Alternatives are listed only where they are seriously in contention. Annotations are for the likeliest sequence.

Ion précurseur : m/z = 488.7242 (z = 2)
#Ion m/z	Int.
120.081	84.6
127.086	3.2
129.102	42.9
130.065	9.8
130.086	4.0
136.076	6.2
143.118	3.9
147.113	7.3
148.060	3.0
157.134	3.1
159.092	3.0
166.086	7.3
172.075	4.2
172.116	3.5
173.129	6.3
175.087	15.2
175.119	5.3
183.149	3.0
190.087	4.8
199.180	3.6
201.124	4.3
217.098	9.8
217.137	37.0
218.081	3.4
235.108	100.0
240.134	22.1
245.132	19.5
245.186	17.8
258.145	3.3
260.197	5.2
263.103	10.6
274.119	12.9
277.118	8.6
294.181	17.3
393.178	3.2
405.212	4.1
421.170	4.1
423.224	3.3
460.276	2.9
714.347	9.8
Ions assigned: y1+ +F at 166.09, y2+ +K at 294.18, y3+ +E at 423.22, y6+ +GSF at 714.35, b2+ +DF at 263.10, y3-H2O+ at 405.21, a2+ at 235.11, EK-H2O internal at 240.13, EK internal at 258.15, FE internal at 277.12, GSFE internal at 421.17, imm. F at 120.08
Candidate sequences: {"DFGSFEKF": "low, 45%"}
Neutral mass: 975.434 Da

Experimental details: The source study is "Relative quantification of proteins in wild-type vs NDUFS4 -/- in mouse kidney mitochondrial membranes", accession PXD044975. The material is from Mus musculus. Proteolysis was carried out with trypsin. The peptide ions were fragmented by HCD; the mass spectrometer was Q Exactive HF.